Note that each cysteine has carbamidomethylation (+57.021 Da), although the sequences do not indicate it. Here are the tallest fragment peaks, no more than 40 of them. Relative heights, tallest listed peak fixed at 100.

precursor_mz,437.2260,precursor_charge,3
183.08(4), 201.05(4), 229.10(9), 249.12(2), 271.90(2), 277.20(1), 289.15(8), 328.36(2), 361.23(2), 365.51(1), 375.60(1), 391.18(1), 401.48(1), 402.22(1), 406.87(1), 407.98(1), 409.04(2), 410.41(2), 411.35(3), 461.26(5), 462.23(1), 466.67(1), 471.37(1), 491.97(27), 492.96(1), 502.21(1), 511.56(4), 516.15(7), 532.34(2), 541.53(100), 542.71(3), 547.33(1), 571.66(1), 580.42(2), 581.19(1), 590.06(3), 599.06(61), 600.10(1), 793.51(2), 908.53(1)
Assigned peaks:
m/z 201.05: a2
m/z 229.10: b2
m/z 289.15: y2
m/z 461.26: y4
m/z 462.23: y4 iso1
m/z 491.97: y8++
m/z 511.56: b9++
m/z 541.53: y9++
m/z 590.06: y10-H2O++
m/z 599.06: y10++
First choice: IDVFRFAGDNR (99%)
PTMs: none
Matched intensity: 80%
Backbone bonds with an ion: 5 of 10
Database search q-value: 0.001
Stretches of unproven order: F4-A7, G8-D9, N10-R11

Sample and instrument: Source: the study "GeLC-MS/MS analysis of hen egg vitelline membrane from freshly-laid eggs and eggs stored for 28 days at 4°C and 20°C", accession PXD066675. The sample under study is from Gallus gallus. Experimental condition: strain: Lohmann Tradition laying hens; material: egg vitelline membrane; time: 28 days storage; treatment: storage at 4 °C. Digestion was done with trypsin. Instrument | LTQ Orbitrap Velos. Fragment tolerance: 0.5 m/z.